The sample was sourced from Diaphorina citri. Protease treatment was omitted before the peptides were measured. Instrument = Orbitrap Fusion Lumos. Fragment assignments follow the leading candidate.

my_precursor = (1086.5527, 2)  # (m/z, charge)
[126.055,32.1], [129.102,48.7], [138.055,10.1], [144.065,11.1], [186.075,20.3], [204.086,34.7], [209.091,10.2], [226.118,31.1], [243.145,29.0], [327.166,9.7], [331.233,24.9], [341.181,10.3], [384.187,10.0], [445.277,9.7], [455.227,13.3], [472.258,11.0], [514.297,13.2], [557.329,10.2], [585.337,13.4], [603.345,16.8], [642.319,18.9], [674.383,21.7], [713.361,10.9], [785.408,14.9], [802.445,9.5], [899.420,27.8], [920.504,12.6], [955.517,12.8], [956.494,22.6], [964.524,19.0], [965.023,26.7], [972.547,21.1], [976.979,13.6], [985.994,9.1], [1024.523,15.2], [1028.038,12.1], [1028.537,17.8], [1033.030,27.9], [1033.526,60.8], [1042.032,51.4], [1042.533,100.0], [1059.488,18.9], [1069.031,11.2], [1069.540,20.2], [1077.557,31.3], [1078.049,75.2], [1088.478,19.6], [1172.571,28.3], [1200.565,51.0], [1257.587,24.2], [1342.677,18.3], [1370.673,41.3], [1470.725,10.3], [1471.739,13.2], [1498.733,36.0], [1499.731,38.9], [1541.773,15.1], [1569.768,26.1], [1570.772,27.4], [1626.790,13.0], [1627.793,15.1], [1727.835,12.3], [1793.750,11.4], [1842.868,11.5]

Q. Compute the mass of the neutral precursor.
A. It is 2171.091 Da, since (m/z − 1.00728) × 2 gives that value.

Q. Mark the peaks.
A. [(331.23, "y3 +KLA"), (445.28, "y4 +N"), (603.35, "y6 +GT"), (674.38, "y7 +A"), (802.45, "y8 +Q"), (972.55, "y10 +GL"), (964.52, "y19(2+)"), (642.32, "b5"), (713.36, "b6 +A"), (899.42, "b8 +GE"), (1200.57, "b11 +GMI"), (1257.59, "b12 +G"), (1370.67, "b13 +L"), (1498.73, "b14 +Q"), (1569.77, "b15 +A"), (1626.79, "b16 +G"), (1727.84, "b17 +T"), (1042.03, "b20(2+) +NKL"), (585.34, "y6-H2O"), (785.41, "y8-NH3"), (955.52, "y10-NH3"), (976.98, "b19-NH3(2+)"), (1033.03, "b20-H2O(2+)"), (1033.53, "b20-NH3(2+)"), (1172.57, "a11"), (1342.68, "a13"), (1541.77, "a15"), (1077.56, "p-H2O(2+)"), (1078.05, "p-NH3(2+)"), (243.15, "int NK"), (965.02, "y19(2+) iso1"), (1042.53, "b20(2+) iso1"), (1499.73, "b14 iso1"), (1570.77, "b15 iso1"), (1627.79, "b16 iso1")]

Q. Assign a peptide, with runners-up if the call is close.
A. EDQLRAGEGMIGLQAGTNKLA (very high, 98%)

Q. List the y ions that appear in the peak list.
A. y3, y4, y6, y7, y8, y10 and y19.

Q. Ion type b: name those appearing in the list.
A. b5, b6, b8, b11, b12, b13, b14, b15, b16, b17 and b20.

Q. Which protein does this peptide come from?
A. LOW QUALITY PROTEIN: muscle-specific protein 20-like (LOC103519993, A0A3Q0JF18), residues 129 to 149 (shared; other genes: 1).